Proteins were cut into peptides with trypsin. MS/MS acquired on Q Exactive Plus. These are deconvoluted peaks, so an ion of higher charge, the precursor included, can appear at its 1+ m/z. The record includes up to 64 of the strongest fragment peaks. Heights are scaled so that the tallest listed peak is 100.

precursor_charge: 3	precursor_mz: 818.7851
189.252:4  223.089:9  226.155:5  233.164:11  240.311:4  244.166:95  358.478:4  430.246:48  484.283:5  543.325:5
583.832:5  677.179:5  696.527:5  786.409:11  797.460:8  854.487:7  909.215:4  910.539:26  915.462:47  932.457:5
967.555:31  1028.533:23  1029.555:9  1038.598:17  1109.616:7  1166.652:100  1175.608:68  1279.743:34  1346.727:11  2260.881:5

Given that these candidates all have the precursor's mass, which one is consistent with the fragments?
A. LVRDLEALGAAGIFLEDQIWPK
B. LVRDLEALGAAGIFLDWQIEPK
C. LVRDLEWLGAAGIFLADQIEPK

Choice A (LVRDLEALGAAGIFLEDQIWPK). Matched b and y ions: 16 for A, 13 for B and 2 for C.

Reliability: 99%
Fragment annotation: 1166.65 b12, 244.17 y2, 1175.61 y9, 430.25 y3, 915.46 y7, 1279.74 b13, 967.56 b9, 910.54 b8, 1028.53 y8, 1038.60 b10, 786.41 y6, 797.46 b7, 1109.62 b11, 583.83 b12^2, 484.28 b4, 543.33 y4, 226.16 y2-H2O